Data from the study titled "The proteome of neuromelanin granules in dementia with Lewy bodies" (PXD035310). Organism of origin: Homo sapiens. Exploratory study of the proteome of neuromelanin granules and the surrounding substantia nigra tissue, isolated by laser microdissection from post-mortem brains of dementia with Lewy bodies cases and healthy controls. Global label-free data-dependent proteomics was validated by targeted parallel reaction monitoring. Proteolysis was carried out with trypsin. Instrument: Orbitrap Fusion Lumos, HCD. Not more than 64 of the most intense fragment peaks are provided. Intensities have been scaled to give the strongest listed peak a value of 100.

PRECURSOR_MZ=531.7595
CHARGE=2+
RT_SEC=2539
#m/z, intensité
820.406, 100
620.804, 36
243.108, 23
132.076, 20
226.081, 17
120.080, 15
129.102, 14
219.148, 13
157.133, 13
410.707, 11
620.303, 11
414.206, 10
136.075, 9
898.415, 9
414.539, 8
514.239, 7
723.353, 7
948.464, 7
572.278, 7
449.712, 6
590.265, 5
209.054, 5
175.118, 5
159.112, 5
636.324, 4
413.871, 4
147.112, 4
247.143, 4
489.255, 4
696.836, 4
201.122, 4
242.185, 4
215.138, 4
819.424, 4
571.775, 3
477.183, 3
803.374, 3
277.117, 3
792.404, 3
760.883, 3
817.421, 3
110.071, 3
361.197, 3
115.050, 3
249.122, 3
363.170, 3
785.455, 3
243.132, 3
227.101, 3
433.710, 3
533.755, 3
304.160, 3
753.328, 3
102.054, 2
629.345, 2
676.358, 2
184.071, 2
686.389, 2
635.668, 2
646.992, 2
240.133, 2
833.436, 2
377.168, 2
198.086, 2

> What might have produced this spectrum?
NQPSFQWR
Reliability: 99%

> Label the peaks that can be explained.
820.406 is y6; 243.108 is b2; 226.081 is b2-NH3; 120.080 is imm(F); 410.707 is y6++; 723.353 is y5; 948.464 is y7; 175.118 is y1; 636.324 is y4; 489.255 is y3; 803.374 is y6-NH3; 361.197 is y2

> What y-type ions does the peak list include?
y1, y2, y3, y4, y5, y6 and y7.